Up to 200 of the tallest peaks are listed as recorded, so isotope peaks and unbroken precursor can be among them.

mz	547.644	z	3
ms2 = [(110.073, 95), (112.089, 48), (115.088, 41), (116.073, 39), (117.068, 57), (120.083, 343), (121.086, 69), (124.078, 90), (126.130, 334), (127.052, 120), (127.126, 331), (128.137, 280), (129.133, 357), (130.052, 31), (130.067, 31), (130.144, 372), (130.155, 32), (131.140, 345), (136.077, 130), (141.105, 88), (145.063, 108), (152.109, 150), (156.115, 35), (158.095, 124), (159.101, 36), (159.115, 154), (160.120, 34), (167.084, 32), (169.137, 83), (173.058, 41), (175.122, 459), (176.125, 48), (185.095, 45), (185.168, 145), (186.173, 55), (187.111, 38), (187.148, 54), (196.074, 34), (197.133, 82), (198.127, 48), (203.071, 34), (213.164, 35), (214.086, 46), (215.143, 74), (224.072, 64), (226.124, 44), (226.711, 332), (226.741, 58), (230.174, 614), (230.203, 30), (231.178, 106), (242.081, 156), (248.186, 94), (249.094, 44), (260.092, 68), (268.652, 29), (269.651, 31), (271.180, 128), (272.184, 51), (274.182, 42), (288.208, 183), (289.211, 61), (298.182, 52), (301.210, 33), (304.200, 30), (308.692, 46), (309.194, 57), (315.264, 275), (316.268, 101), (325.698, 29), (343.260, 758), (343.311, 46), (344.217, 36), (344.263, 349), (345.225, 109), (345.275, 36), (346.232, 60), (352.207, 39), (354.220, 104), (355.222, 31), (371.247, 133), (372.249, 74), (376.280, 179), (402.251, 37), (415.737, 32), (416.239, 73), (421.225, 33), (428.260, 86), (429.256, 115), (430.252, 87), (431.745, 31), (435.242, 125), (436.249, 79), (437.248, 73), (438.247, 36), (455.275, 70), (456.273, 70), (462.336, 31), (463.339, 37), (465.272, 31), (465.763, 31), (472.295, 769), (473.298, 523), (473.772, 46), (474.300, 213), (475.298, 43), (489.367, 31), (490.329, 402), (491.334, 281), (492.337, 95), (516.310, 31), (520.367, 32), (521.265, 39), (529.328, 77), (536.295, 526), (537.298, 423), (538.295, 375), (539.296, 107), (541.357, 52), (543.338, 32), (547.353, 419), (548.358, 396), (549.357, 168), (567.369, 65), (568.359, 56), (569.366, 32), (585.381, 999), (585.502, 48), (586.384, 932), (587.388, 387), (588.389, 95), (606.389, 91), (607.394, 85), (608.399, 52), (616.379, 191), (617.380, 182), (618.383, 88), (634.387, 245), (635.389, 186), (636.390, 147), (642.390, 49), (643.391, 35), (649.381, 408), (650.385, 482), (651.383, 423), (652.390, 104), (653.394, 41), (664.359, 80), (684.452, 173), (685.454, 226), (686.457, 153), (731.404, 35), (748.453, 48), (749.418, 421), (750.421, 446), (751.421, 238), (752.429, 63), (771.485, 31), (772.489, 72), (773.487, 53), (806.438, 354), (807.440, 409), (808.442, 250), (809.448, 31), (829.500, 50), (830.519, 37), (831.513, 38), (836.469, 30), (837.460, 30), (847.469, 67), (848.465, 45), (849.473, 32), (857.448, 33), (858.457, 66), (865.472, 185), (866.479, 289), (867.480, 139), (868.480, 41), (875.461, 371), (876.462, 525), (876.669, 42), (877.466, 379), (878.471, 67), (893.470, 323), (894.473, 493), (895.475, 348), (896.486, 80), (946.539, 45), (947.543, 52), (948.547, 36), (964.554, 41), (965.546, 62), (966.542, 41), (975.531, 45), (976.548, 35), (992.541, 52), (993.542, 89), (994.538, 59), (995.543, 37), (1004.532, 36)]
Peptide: [+229.1629]-IFGSDGSVITM[+15.9949]LR (0.99)
Mods: a TMT 6/10/11-plex tag on the N-terminus and oxidation on M11
Chemical formula: C69[13C]4H122N17[15N]O22S
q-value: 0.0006
Order taken from the database: G3-S4
Labelled peaks:
y5-CH4SO	585.38
y4-CH4SO	472.30
b1	343.26
intact tag	230.17
y4	536.30
y1	175.12
b5	749.42
y5	649.38
b2	490.33
tag reporter	130.14
b7-H2O	875.46
tag reporter	129.13
b6	806.44
b1 M+1	344.26
tag reporter	131.14
Imm-F	120.08
tag reporter	126.13
tag reporter	127.13
b7	893.47
tag reporter	128.14
a1	315.26
b4	634.39
b4-H2O	616.38
b4 M+1	635.39
a7	865.47
y2	288.21
y6-CH4SO	684.45
int(GSD-H2O)	242.08
b4 M+2	636.39
y3-CH4SO	371.25
y2-NH3	271.18
y3	435.24
y1-NH3	158.10
intact tag M+1	231.18
a1 M+1	316.27
a4	606.39
y3 M+1	436.25
y3-CH4SO M+1	372.25
Imm-F M+1	121.09
int(GSD)	260.09
y2 M+1	289.21
b8	992.54
y2-NH3 M+1	272.18
Imm-R-NH3	112.09
y6	748.45
y1 M+1	176.13
a8	964.55
y1-NH3 M+1	159.10
b5-H2O	731.40
a2	462.34
y7-CH4SO	771.49
y4^2+	268.65

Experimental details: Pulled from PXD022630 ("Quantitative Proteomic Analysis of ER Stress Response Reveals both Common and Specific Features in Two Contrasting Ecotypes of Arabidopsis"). Taxon: Arabidopsis thaliana. Sample conditions: material: whole seedlings. enzyme=trypsin. Fragmentation by HCD; spectra measured on Q Exactive.